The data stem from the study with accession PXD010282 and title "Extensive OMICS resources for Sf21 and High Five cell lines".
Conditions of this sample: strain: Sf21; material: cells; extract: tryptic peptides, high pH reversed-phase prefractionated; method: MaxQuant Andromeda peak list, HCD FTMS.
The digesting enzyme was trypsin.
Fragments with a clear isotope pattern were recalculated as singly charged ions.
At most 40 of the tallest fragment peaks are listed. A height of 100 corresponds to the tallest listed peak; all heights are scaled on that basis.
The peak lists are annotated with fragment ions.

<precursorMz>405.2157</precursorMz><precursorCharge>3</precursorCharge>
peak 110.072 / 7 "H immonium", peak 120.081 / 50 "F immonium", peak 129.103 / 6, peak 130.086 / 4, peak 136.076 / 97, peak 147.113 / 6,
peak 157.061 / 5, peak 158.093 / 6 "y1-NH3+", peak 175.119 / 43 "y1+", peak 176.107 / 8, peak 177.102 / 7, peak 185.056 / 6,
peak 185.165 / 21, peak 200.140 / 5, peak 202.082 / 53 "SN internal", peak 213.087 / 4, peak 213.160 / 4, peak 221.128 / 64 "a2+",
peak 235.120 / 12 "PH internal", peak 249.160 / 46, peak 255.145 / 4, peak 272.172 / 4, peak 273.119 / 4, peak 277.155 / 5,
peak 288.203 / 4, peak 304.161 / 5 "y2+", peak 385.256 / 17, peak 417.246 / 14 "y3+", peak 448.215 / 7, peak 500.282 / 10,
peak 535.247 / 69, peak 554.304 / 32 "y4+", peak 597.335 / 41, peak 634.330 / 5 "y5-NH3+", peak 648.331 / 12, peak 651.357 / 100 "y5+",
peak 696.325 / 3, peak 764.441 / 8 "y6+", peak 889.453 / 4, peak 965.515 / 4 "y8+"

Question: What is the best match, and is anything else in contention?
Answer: TFSNLPHLER
Estimated confidence: 0.99

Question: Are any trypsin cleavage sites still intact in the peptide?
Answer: Count: 0.

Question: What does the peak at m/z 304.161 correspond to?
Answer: Ion: y2+. m/z: 304.161. Corresponds to the last 2 residues (ER), charge 1+.